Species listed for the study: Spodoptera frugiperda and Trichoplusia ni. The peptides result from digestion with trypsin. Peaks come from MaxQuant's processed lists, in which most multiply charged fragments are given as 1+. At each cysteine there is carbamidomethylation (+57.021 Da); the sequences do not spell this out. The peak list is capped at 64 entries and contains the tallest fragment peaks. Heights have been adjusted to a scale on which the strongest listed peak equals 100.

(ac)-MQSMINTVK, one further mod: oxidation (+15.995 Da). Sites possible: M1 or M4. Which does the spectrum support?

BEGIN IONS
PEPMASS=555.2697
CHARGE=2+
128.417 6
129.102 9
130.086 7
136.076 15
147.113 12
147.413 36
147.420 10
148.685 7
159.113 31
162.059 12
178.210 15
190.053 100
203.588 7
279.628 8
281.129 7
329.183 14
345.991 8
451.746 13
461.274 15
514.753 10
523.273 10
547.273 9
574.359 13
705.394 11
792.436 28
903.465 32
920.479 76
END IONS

The observation of b1 at 190.053, y7 at 792.436 and y8 at 920.479 is consistent with M1 and inconsistent with M4. So it is M1: (ac)-M(ox)QSMINTVK.

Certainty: confident, 99%
Peak labels:
ion	m/z
b1	190.053
y8	920.479
y8-NH3	903.465
y7	792.436
y4	461.274
internal-INT	329.183
y5	574.359
y8-H2O(2+)	451.746
y1	147.113
a1	162.059
y6	705.394
prec-CH4SO(2+)	523.273
y1-H2O	129.102
y1-NH3	130.086